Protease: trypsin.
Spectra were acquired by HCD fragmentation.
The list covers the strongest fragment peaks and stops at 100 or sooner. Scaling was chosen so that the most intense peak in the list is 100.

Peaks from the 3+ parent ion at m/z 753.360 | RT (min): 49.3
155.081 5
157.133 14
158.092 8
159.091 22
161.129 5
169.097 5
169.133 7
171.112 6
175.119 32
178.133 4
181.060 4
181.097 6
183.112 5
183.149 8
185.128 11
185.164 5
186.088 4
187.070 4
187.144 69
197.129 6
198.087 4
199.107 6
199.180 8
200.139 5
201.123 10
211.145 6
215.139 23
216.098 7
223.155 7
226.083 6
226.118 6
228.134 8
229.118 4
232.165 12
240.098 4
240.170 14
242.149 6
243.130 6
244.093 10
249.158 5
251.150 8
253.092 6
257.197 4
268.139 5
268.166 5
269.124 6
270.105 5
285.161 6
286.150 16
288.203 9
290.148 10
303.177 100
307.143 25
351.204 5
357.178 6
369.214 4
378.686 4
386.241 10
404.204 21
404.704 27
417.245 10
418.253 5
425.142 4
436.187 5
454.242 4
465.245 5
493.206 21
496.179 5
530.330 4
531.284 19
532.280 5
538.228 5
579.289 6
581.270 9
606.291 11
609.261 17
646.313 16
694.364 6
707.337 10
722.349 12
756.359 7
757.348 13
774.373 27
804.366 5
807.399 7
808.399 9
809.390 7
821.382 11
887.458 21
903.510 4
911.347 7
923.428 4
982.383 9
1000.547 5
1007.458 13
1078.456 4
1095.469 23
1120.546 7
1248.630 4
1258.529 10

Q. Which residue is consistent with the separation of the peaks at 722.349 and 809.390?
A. The gap is 87.041, which matches serine (S), residue mass 87.032.

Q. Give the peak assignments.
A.
  175.119 y1+ +R
  303.177 y2+ +Q
  531.284 y4+ +LD
  646.313 y5+ +D
  774.373 y6+ +Q
  887.458 y7+ +I
  1000.547 y8+ +L
  185.128 b2+ +IA
  242.149 b3+ +G
  357.178 b4+ +D
  609.261 b6+ +DH
  722.349 b7+ +L
  809.390 b8+ +S
  923.428 b9+ +N
  1095.469 b11+ +GD
  1258.529 b12+ +Y
  158.092 y1-NH3+
  286.150 y2-NH3+
  756.359 y6-H2O+
  757.348 y6-NH3+
  378.686 y6-H2O++
  1078.456 b11-NH3+
  157.133 a2+
  581.270 a6+
  244.093 int(AGD)
  425.142 int(GDDH)

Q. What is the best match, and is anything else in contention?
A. IAGDDHLSNGDYLIQDLDQR (0.99)

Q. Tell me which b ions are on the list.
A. b2, b3, b4, b6, b7, b8, b9, b11 and b12.

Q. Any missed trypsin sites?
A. There are none.

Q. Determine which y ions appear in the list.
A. y1, y2, y4, y5, y6, y7 and y8.